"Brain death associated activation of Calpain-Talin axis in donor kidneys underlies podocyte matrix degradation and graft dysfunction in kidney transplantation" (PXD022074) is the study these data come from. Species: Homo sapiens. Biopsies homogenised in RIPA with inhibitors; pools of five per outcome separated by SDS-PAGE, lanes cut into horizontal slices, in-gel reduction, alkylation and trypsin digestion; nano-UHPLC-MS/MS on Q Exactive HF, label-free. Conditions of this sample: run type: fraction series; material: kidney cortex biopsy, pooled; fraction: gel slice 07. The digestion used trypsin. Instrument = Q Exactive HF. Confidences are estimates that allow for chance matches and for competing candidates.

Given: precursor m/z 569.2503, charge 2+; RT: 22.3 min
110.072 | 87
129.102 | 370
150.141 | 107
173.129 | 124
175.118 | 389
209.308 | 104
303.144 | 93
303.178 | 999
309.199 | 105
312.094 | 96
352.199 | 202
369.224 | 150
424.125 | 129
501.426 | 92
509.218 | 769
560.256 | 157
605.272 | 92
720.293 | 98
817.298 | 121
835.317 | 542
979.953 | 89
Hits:
* (+42.01)-YRQDDDQR: very low
What each peak is:
175.118  y(1)+
303.178  y(2)+
605.272  b(4)+
720.293  b(5)+
835.317  b(6)+
817.298  b(6)-H2O+